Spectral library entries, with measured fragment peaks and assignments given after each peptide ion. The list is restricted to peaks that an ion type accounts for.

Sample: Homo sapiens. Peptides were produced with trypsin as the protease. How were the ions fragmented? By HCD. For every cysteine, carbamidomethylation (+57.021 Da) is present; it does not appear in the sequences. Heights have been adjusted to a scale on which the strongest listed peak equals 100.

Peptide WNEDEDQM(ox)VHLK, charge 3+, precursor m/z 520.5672
101.072 ... 8 [imm(Q)]
102.056 ... 25 [imm(E)]
110.072 ... 32 [imm(H)]
129.103 ... 35 [y1-H2O]
130.087 ... 28 [y1-NH3]
147.113 ... 47 [y1]
159.092 ... 100 [imm(W)]
260.198 ... 28 [y2]
284.104 ... 31 [b2-NH3]
377.701 ... 16 [y6-NH3++]
397.257 ... 31 [y3]
413.145 ... 7 [b3-NH3]
496.325 ... 17 [y4]
499.241 ... 6 [y8-H2O++]
528.173 ... 10 [b4-NH3]
565.766 ... 5 [y9++]
579.366 ... 12 [y5-CH4SO]
621.281 ... 8 [y10-H2O++]
643.359 ... 12 [y5]
754.394 ... 7 [y6-NH3]
886.444 ... 7 [y7]
Match confidence: high, 99%